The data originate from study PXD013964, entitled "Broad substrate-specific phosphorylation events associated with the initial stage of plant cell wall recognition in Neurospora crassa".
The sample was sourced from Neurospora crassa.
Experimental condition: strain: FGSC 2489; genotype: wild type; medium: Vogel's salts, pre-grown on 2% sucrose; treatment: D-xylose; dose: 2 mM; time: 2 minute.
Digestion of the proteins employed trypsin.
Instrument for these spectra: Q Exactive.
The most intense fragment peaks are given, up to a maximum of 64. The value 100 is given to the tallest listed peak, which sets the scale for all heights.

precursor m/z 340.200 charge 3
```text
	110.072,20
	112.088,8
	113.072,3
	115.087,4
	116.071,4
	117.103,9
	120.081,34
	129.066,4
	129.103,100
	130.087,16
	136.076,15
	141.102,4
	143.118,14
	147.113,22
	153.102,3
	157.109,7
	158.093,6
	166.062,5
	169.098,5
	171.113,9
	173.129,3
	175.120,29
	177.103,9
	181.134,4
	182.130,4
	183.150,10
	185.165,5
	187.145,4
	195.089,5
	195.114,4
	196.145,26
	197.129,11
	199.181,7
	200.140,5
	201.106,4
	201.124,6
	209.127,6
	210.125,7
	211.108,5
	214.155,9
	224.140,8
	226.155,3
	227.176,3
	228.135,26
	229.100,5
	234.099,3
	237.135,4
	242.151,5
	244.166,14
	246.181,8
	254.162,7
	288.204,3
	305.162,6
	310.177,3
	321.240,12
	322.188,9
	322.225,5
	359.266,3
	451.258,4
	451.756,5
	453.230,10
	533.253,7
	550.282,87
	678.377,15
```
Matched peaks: y1 +R 175.120; y2 +F 322.188; y3 +M 453.230; y4 +P 550.282; y5 +K 678.377; b2 +VQ 228.135; y1-H2O 157.109; y1-NH3 158.093; y2-NH3 305.162; y4-NH3 533.253; b2-H2O 210.125; b2-NH3 211.108; b4-H2O²⁺ 226.155; a2 200.140; R-NH3 immonium 112.088; F immonium 120.081
Proposed peptides: {"VQIKPMFR": "very strong, 99%"}
PTMs: none
Formula: C47H79N13O10S
Intensity explained: 37%
Bond coverage: 6 of 7
Protein: Inositol hexakisphosphate and diphosphoinositol-pentakisphosphate kinase (NCU07010, V5IPD8)
Species: Neurospora crassa
Order taken from the database: V1-Q2